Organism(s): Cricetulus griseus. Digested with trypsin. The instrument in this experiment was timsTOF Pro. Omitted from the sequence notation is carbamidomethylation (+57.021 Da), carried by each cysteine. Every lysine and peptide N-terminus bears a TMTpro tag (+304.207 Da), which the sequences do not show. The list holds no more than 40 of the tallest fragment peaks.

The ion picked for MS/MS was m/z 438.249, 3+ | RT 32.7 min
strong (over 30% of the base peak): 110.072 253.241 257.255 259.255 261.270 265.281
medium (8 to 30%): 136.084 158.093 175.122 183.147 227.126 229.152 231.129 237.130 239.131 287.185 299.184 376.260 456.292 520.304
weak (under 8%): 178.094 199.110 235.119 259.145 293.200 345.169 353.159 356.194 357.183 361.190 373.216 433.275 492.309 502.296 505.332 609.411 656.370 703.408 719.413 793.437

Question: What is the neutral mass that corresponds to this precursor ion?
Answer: Mass (neutral) 1311.725 Da, computed as (m/z − 1.00728) × 3.

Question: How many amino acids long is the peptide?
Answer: The peptide has 10 residues.

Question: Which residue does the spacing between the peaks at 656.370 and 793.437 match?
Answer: The peaks are 137.067 apart, matching histidine (H) with residue mass 137.059.

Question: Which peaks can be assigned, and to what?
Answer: 110.072 immonium H, 158.093 y1-NH3, 175.122 y1, 353.159 int(GSHA), 433.275 b2, 456.292 y4, 492.309 a3, 502.296 b3-H2O, 520.304 b3, 656.370 y6, 793.437 y7

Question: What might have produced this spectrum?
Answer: AGSHAEPLAR
Confidence in the match: 98%

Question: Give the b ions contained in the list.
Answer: b2 and b3.